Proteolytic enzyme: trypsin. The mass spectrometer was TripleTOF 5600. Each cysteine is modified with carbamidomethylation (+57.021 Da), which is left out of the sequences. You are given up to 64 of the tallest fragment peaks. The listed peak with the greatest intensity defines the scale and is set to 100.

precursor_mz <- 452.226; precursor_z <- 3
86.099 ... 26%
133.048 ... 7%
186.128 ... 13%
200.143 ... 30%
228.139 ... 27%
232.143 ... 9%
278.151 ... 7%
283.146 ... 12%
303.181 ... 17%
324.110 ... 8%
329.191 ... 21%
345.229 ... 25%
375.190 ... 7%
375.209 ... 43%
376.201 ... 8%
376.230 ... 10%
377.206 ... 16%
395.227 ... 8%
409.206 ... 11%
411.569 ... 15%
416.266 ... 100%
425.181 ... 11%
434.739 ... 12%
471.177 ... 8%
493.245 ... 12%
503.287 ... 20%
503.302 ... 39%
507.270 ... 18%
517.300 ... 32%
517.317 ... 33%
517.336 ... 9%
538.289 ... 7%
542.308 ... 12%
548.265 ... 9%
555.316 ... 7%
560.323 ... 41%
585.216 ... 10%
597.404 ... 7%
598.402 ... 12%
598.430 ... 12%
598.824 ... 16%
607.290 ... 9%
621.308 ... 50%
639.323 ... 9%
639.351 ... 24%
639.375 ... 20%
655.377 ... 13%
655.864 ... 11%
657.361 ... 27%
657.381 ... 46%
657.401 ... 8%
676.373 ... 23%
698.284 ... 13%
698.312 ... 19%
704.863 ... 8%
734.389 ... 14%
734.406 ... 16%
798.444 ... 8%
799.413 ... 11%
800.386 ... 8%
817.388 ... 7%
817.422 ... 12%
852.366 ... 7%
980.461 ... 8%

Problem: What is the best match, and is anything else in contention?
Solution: INFYCPGSALGR
Confidence: almost certain, 99%

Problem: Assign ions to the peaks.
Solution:
416.266 → y4
375.209 → b3
560.323 → y6
200.143 → a2
657.361 → y7
228.139 → b2
86.099 → imm(L/I)
345.229 → y3
639.351 → y7-18
329.191 → y7^2
503.287 → y5
698.284 → b5
542.308 → y6-18
409.206 → y8^2
585.216 → int. NFYC
232.143 → y2
800.386 → y8-17
471.177 → int. FYC
980.461 → y9
817.388 → y8
852.366 → b7

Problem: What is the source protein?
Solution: FACT complex subunit SPT16 (SUPT16H, Q9Y5B9), residues 570 to 581.